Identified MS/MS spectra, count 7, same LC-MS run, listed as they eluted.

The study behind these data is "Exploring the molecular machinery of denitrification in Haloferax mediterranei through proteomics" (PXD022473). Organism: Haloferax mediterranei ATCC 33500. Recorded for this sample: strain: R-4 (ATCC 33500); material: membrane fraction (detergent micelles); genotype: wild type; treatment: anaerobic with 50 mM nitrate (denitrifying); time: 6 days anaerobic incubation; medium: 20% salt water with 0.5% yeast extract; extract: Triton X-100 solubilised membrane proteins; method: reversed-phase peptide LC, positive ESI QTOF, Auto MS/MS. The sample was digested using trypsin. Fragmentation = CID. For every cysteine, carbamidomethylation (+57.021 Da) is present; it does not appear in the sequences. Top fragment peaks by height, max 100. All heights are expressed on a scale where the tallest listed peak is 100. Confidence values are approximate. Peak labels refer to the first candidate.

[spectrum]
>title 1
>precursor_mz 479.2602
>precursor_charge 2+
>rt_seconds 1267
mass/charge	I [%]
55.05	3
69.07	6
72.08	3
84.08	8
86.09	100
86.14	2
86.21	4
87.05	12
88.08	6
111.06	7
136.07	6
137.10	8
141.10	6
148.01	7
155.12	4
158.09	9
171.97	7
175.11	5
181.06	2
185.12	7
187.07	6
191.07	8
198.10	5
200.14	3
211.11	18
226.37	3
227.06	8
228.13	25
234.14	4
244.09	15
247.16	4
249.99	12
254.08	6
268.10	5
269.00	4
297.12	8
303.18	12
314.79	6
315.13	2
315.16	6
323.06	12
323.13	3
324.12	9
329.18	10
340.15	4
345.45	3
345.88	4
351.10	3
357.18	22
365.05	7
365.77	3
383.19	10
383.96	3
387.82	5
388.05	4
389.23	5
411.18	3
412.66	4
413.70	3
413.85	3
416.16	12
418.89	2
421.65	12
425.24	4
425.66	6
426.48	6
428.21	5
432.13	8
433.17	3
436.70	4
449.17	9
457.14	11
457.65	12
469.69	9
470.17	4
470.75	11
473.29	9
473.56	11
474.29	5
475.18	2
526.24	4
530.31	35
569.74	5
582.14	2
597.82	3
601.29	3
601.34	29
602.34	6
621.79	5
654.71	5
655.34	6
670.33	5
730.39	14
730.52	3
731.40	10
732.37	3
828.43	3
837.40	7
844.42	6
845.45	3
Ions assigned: y3 at 303.18; y5 at 473.29; y6 at 530.31; y7 at 601.34; y8 at 730.39; y9 at 844.42; b2 at 228.13; b3 at 357.18; b4 at 428.21; b7 at 655.34; y1-NH3 at 158.09; b2-NH3 at 211.11; b3-NH3 at 340.15; b4-NH3 at 411.18; a2 at 200.14; a3 at 329.18; prec-NH3^2 at 470.75; int(NE) at 244.09; imm L/I at 86.09
Best candidate: INEAGGIAGR
ID confidence: 0.99
Modifications: none | Bond coverage: 6 of 9 | Precursor neutral mass: 956.506 Da | Order taken from the database: G6-I7, A8-R10

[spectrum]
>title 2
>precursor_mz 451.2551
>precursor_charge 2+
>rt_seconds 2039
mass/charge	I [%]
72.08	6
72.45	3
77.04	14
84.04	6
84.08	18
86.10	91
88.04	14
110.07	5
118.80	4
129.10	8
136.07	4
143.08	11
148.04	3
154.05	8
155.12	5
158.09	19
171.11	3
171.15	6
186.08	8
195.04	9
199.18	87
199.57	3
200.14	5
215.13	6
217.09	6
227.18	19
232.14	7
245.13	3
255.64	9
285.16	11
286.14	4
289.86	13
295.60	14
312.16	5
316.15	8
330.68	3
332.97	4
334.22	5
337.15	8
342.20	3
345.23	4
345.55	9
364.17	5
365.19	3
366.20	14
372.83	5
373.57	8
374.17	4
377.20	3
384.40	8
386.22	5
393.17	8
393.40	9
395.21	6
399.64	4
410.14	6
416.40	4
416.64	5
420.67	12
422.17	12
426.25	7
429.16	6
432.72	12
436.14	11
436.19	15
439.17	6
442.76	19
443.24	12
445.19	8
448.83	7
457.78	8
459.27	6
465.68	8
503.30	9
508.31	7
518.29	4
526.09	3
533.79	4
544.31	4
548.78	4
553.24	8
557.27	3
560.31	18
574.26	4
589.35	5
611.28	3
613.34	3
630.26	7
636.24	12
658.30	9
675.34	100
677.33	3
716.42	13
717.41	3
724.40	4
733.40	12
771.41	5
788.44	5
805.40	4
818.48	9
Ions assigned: y3 at 345.23; y4 at 459.27; y5 at 560.31; y6 at 675.34; y7 at 788.44; b2 at 227.18; b3 at 342.20; b4 at 443.24; y1-NH3 at 158.09; y7-NH3 at 771.41; a2 at 199.18; int(NLG) at 285.16; imm L/I at 86.10; imm D at 88.04
Best candidate: IIDTNLGR
ID confidence: 0.90
Modifications: none | Bond coverage: 5 of 7 | Precursor neutral mass: 900.496 Da | Order taken from the database: L6-R8

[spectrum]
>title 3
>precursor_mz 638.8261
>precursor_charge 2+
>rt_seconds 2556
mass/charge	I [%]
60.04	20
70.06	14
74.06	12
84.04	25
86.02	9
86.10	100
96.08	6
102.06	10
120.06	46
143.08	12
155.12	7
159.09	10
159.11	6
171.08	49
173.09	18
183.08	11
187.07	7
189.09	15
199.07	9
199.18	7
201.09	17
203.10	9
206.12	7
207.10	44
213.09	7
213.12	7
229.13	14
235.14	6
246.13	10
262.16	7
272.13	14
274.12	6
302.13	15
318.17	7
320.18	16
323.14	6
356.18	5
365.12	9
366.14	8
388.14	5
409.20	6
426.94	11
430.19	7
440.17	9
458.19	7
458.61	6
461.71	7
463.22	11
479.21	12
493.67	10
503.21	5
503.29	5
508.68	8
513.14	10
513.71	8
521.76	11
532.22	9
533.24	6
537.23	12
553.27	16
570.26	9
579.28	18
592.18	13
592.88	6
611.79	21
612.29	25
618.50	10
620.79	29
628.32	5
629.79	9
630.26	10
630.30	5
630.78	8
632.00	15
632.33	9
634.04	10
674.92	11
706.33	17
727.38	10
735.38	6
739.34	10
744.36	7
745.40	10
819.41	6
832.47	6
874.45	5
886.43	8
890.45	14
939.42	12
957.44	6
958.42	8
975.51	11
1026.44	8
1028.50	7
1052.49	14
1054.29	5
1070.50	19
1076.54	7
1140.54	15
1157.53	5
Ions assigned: y5 at 503.29; y6 at 632.33; y7 at 745.40; y8 at 874.45; y9 at 975.51; b2 at 173.09; b3 at 302.13; b5 at 532.22; y2-NH3 at 229.13; y11-H2O^2 at 579.28; a1 at 74.06; prec-NH3^2 at 630.30; imm S at 60.04; imm E-H2O at 84.04; imm L/I at 86.10
Best candidate: TAETELEASVAR
ID confidence: 0.99
Modifications: none | Bond coverage: 6 of 11 | Precursor neutral mass: 1275.638 Da | Order taken from the database: T1-A2, A8-R12

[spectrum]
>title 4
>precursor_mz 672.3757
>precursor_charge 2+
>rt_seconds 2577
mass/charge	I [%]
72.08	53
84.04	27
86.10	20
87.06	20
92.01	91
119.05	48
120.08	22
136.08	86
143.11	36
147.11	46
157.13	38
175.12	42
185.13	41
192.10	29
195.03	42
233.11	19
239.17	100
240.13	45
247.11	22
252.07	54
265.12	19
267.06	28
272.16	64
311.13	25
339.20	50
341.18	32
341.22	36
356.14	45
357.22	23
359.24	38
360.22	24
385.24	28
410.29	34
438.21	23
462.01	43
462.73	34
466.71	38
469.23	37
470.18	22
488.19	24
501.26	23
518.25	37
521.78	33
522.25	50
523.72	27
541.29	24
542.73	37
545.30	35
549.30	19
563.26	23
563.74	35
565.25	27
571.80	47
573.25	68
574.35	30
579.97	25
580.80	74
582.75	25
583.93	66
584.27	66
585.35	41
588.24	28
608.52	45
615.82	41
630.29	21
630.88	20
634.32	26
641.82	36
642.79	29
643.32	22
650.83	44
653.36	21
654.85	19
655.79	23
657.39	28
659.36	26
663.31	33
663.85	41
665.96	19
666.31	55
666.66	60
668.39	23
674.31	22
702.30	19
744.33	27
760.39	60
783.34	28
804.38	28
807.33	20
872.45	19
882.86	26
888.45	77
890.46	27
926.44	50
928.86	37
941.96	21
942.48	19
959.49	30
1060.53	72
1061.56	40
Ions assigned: y1 at 175.12; y3 at 359.24; y5 at 545.30; y6 at 659.36; y7 at 760.39; y8 at 888.45; y9 at 959.49; y10 at 1060.53; y12^2 at 615.82; b2 at 185.13; b4 at 385.24; y10-H2O^2 at 521.78; y10-NH3^2 at 522.25; y11-NH3^2 at 571.80; a2 at 157.13; prec-NH3^2 at 663.85; imm V at 72.08; imm Q-NH3 at 84.04; imm L/I at 86.10
Best candidate: LAVTAQTNADALR
ID confidence: 0.90
Modifications: none | Bond coverage: 10 of 12 | Precursor neutral mass: 1342.737 Da | Order taken from the database: A9-D10, A11-L12

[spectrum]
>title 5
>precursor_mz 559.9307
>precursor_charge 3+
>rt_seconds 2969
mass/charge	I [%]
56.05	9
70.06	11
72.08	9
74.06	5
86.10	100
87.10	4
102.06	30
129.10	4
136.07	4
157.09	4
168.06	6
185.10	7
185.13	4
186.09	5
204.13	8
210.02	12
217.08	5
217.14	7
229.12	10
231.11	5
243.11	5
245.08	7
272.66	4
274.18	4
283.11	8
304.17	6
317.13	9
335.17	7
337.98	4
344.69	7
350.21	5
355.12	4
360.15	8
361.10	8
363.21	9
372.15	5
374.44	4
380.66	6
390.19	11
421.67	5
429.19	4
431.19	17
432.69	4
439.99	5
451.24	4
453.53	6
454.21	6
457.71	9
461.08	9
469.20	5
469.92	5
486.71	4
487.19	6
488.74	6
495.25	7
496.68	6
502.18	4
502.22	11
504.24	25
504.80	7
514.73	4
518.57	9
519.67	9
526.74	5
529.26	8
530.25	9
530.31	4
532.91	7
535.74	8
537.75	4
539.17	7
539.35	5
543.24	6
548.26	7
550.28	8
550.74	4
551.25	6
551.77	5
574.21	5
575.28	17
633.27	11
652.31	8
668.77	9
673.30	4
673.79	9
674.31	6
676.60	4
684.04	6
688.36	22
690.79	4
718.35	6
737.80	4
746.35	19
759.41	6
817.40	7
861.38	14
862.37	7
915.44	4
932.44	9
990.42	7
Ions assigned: y4 at 390.19; y5 at 504.24; y6 at 575.28; y7 at 688.36; y7^2 at 344.69; y8 at 817.40; y9 at 932.44; b4 at 502.22; b5 at 633.27; b6 at 746.35; b7 at 861.38; b7^2 at 431.19; b8 at 990.42; b12^2 at 673.30; y1-H2O at 129.10; y9-H2O^2 at 457.71; b8-H2O^2 at 486.71; b8-NH3^2 at 487.19; b9-H2O^2 at 543.24; int(ANG) at 243.11; int(ANGE) at 372.15; imm L/I at 86.10; imm E at 102.06
Best candidate: TRDEMLDELANGEGK
ID confidence: 0.99
Modifications: none | Bond coverage: 9 of 14 | Precursor neutral mass: 1676.770 Da | Order taken from the database: T1-E4, E13-K15

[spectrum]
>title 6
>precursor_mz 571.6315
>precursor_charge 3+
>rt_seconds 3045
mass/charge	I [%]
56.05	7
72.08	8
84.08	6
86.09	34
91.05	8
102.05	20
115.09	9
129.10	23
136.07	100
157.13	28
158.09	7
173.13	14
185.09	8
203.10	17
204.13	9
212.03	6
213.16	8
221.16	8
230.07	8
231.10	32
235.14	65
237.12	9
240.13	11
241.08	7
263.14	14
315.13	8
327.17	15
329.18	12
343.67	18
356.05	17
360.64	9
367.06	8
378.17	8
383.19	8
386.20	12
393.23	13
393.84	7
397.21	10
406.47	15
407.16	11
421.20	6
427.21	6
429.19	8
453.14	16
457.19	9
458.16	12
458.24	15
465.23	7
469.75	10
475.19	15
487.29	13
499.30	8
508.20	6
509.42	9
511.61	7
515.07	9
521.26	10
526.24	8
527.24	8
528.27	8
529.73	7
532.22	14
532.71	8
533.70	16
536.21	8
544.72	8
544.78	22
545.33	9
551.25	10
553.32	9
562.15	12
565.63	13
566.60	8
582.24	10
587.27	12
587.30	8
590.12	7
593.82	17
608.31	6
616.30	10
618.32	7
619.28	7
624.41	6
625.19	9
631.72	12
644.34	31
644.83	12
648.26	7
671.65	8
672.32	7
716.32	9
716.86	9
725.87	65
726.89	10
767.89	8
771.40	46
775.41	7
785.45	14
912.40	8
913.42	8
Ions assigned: y7 at 771.40; y7^2 at 386.20; y11^2 at 593.82; y12^2 at 644.34; y13^2 at 725.87; y14^2 at 775.41; b2 at 263.14; b4 at 527.24; y1-NH3 at 158.09; y13-H2O^2 at 716.86; b5-H2O at 608.31; a2 at 235.14; prec-H2O^3 at 565.63; int(PEAV) at 397.21; imm V at 72.08; imm K-NH3 at 84.08; imm E at 102.05; imm Y at 136.07
Best candidate: YVYTVGMKPEAVAER
ID confidence: 0.90
Modifications: none | Bond coverage: 5 of 14 | Precursor neutral mass: 1711.873 Da | Order taken from the database: V5-K8, P9-R15

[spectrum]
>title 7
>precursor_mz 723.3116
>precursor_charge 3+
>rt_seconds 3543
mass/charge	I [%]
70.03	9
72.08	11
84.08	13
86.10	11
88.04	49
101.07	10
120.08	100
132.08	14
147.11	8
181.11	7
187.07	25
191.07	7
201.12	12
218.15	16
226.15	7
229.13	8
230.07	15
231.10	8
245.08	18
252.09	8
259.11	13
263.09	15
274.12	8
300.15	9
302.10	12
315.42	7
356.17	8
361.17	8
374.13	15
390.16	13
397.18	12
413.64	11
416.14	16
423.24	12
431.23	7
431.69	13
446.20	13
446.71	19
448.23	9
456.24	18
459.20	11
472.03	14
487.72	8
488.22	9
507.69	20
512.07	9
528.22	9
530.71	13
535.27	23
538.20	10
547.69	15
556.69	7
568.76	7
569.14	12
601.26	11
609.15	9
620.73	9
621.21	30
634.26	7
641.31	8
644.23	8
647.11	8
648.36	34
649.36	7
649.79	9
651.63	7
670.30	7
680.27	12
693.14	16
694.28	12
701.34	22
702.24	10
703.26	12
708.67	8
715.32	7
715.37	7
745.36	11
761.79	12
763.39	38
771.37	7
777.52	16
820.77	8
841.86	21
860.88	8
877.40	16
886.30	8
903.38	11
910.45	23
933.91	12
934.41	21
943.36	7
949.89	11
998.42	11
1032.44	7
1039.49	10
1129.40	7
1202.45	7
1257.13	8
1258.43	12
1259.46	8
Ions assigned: y1 at 147.11; y2 at 218.15; y4 at 448.23; y5 at 535.27; y6 at 648.36; y7 at 763.39; y8 at 910.45; y9 at 1039.49; y17^2 at 933.91; y18^2 at 998.42; b3 at 302.10; b4 at 416.14; b6 at 634.26; b9 at 943.36; b10^2 at 507.69; b11 at 1129.40; b13^2 at 703.26; y7-H2O at 745.36; y10-H2O^2 at 568.76; b12-H2O^2 at 620.73; b12-NH3^2 at 621.21; a1 at 88.04; imm L/I at 86.10; imm F at 120.08; y17^2 isotope at 934.41
Best candidate: DGENAFHDGADEFDLSETAK
ID confidence: 0.99
Modifications: none | Bond coverage: 14 of 19 | Precursor neutral mass: 2166.913 Da | Order taken from the database: D1-G2, A5-F6, H7-G9, E17-T18